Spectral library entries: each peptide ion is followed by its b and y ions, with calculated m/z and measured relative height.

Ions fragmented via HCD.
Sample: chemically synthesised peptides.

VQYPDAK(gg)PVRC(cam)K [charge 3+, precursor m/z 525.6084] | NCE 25
- {147.113, 20} <y1>
- {228.134, 300} <b2>
- {330.187, 10} <y5++>
- {391.198, 50} <b3>
- {486.774, 60} <y7++>
- {488.250, 10} <b4>
- {507.256, 20} <b8++>
- {544.287, 40} <y8++>
- {592.814, 619} <y9++>
- {659.366, 70} <y5>
- {674.346, 999} <y10++>
- {738.375, 100} <y11++>
- {972.541, 10} <y7>
- {1087.568, 20} <y8>

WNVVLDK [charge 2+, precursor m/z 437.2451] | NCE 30
- {147.113, 380} <y1>
- {262.140, 719} <y2>
- {301.130, 340} <b2>
- {375.224, 819} <y3>
- {400.198, 80} <b3>
- {474.292, 689} <y4>
- {499.266, 10} <b4>
- {573.361, 629} <y5>
- {687.404, 999} <y6>
- {727.377, 50} <b6>

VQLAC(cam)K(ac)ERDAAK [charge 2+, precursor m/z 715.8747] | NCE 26
- {147.113, 300} <y1>
- {218.150, 110} <y2>
- {228.134, 999} <b2>
- {289.187, 290} <y3>
- {341.218, 420} <b3>
- {412.255, 100} <b4>
- {545.769, 90} <y9++>
- {560.315, 220} <y5>
- {602.311, 769} <y10++>
- {607.303, 100} <b10++>
- {642.822, 60} <b11++>
- {666.340, 529} <y11++>
- {859.463, 210} <y7>
- {1019.494, 480} <y8>
- {1090.531, 799} <y9>
- {1142.562, 290} <b9>
- {1203.615, 919} <y10>
- {1213.599, 230} <b10>
- {1284.636, 490} <b11>

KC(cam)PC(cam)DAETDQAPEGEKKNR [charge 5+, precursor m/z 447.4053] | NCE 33
- {175.119, 110} <y1>
- {273.180, 30} <y4++>
- {273.612, 10} <b4++>
- {289.133, 140} <b2>
- {289.162, 30} <y2>
- {319.842, 240} <y8+++>
- {331.125, 50} <b5++>
- {366.212, 120} <y6++>
- {366.644, 20} <b6++>
- {386.186, 30} <b3>
- {417.257, 80} <y3>
- {430.733, 140} <y7++>
- {431.165, 20} <b7++>
- {458.232, 10} <y12+++>
- {479.259, 999} <y8++>
- {481.689, 20} <b8++>
- {514.778, 210} <y9++>
- {539.202, 20} <b9++>
- {545.352, 60} <y4>
- {546.216, 40} <b4>
- {578.807, 40} <y10++>
- {636.321, 50} <y11++>
- {661.243, 140} <b5>
- {674.394, 20} <y5>
- {686.844, 40} <y12++>
- {731.416, 140} <y6>
- {732.280, 40} <b6>
- {860.458, 90} <y7>
- {957.511, 70} <y8>
- {1077.398, 10} <b9>

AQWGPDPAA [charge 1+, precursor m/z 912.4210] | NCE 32
- {200.103, 210} <b2>
- {258.145, 999} <y3>
- {373.172, 80} <y4>
- {386.182, 40} <b3>
- {443.204, 130} <b4>
- {470.225, 280} <y5>
- {527.246, 230} <y6>
- {655.283, 40} <b6>
- {713.325, 290} <y7>
- {823.373, 50} <b8>

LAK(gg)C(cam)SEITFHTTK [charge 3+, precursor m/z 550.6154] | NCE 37
- {147.113, 430} <y1>
- {185.128, 310} <b2>
- {243.637, 100} <y4++>
- {248.160, 230} <y2>
- {349.208, 609} <y3>
- {427.266, 350} <b3>
- {486.267, 859} <y4>
- {587.297, 100} <b4>
- {633.336, 529} <y5>
- {733.359, 70} <y11++>
- {734.383, 999} <y6>
- {803.372, 260} <b6>
- {847.467, 300} <y7>
- {976.510, 140} <y8>
- {1063.542, 260} <y9>
- {1223.573, 190} <y10>

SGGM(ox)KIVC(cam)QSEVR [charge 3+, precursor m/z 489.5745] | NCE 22
- {145.061, 170} <b2>
- {175.119, 40} <y1>
- {202.082, 50} <b3>
- {245.635, 20} <y4++>
- {274.187, 170} <y2>
- {295.652, 50} <b6++>
- {309.664, 40} <y5++>
- {345.186, 120} <b7++>
- {349.118, 60} <b4>
- {389.679, 310} <y6++>
- {403.230, 150} <y3>
- {425.202, 220} <b8++>
- {439.213, 120} <y7++>
- {477.213, 60} <b5>
- {489.231, 230} <b9++>
- {490.262, 999} <y4>
- {495.755, 20} <y8++>
- {532.747, 70} <b10++>
- {559.803, 120} <y9++>
- {590.297, 270} <b6>
- {597.268, 30} <b11++>
- {618.321, 500} <y5>
- {633.321, 120} <y10++>
- {661.831, 579} <y11++>
- {689.365, 310} <b7>
- {690.342, 380} <y12++>
- {778.351, 340} <y6>
- {849.396, 70} <b8>
- {877.420, 60} <y7>
- {977.454, 10} <b9>
- {990.504, 10} <y8>

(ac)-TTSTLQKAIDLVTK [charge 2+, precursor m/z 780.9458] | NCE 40
- {147.113, 440} <y1>
- {245.113, 70} <b2>
- {248.160, 999} <y2>
- {332.145, 70} <b3>
- {347.229, 200} <y3>
- {401.719, 40} <b7++>
- {433.193, 120} <b4>
- {460.313, 200} <y4>
- {546.277, 100} <b5>
- {575.340, 170} <y5>
- {688.424, 110} <y6>
- {759.461, 220} <y7>
- {873.468, 240} <b8>
- {887.556, 180} <y8>
- {986.552, 50} <b9>
- {1015.615, 70} <y9>
- {1101.579, 290} <b10>
- {1128.699, 50} <y10>

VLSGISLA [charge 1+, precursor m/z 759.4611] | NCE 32
- {203.139, 210} <y2>
- {213.160, 270} <b2>
- {300.192, 240} <b3>
- {357.213, 999} <b4>
- {470.297, 390} <b5>
- {557.329, 390} <b6>

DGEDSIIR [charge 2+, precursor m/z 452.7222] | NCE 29
- {173.056, 280} <b2>
- {175.119, 320} <y1>
- {288.203, 330} <y2>
- {302.098, 130} <b3>
- {401.287, 180} <y3>
- {417.125, 30} <b4>
- {488.319, 569} <y4>
- {603.346, 999} <y5>
- {732.389, 230} <y6>
- {789.410, 70} <y7>